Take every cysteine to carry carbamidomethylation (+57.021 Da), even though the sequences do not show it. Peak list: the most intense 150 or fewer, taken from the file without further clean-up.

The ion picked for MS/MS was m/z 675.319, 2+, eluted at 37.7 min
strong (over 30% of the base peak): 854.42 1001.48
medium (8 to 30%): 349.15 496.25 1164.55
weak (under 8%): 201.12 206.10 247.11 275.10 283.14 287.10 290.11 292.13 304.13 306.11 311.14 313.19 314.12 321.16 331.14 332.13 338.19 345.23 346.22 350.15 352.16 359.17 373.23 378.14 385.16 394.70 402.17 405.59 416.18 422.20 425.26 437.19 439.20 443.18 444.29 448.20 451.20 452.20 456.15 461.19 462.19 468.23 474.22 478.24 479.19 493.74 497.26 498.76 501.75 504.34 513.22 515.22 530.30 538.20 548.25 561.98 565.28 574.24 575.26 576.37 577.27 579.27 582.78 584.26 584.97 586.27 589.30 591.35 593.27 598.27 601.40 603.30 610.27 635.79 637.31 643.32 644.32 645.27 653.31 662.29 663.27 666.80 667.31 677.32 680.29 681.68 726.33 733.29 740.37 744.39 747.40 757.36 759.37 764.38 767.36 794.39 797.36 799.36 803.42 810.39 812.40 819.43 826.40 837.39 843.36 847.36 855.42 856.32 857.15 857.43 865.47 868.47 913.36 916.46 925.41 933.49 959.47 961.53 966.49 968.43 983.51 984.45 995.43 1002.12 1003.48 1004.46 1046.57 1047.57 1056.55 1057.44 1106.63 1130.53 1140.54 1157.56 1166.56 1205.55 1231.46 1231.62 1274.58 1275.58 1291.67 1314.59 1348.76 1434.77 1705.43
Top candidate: GQYFPNFGTYR
Conf.: high
Could also be: -
Modifications: none; Molecular formula: C64H84N16O17; Backbone bonds with an ion: 7 of 10; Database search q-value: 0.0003; Measured neutral mass: 1348.623 Da; Stretches of unproven order: G1-Q2, G8-T9, Y10-R11
Fragment ions: y2 = 338.19, y4 = 496.25, y5 = 643.32, y6 = 757.36, y7 = 854.42, y8 = 1001.48, y9 = 1164.55, y9^2 = 582.78, b3 = 349.15, b5 = 593.27, y3-17 = 422.20, y4-18 = 478.24, y7-17 = 837.39, y8-17 = 984.45, y10-18 = 1274.58, b3-18 = 331.14, b3-17 = 332.13, b4-17 = 479.19, b5-18 = 575.26, b9-17 = 995.43, a3 = 321.16, precursor-17^2 = 666.80, YF-28 internal = 283.14, QY internal = 292.13, YF internal = 311.14, FPN internal = 359.17, b3 iso1 = 350.15, y5 iso1 = 644.32, y7 iso1 = 855.42, y10-18 iso1 = 1275.58

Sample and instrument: Sample from Flavobacterium johnsoniae. Digestion protease: trypsin. Instrument of acquisition: timsTOF Pro.